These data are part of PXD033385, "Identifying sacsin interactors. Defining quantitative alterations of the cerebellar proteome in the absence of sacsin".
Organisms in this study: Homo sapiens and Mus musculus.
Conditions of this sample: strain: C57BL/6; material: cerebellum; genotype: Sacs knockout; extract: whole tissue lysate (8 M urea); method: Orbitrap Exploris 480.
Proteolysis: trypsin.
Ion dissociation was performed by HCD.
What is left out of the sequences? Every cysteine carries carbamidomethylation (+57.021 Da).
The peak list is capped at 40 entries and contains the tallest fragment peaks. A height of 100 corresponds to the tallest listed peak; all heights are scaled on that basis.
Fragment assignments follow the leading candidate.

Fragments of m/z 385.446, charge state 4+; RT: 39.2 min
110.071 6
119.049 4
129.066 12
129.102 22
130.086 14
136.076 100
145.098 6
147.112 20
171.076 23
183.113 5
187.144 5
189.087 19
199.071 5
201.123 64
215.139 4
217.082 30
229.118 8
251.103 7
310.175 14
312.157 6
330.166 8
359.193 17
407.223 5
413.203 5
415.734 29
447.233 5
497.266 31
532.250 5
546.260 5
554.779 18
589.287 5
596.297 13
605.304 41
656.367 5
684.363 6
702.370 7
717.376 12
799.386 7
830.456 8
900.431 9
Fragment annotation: 147.112 -> y1 +K; 310.175 -> y2 +Y; 447.233 -> y3 +H; 717.376 -> y5 +NR; 359.193 -> y5(2+); 830.456 -> y6 +L; 415.734 -> y6(2+); 497.266 -> y7(2+) +Y; 554.779 -> y8(2+) +D; 605.304 -> y9(2+) +T; 217.082 -> b2 +TD; 330.166 -> b3 +L; 129.102 -> y1-H2O; 130.086 -> y1-NH3; 407.223 -> y6-NH3(2+); 546.260 -> y8-NH3(2+); 596.297 -> y9-H2O(2+); 199.071 -> b2-H2O; 312.157 -> b3-H2O; 413.203 -> b4-H2O; 189.087 -> a2; 187.144 -> internal-LT-CO; 201.123 -> internal-DL-CO; 215.139 -> internal-LT; 229.118 -> internal-DL; 110.071 -> Imm-H; 136.076 -> Imm-Y
Rank 1: TDLTDYLNRHYK - very high, 99%
Modifications: none
Chemical formula: C68H103N19O22
Theoretical neutral mass: 1537.7525 Da
Bonds covered: 9 of 11
From protein: Cytochrome b-c1 complex subunit 1, mitochondrial (Uqcrc1, Q9CZ13)
Position in protein: 214-225
Stretches of unproven order: T1-D2, N8-R9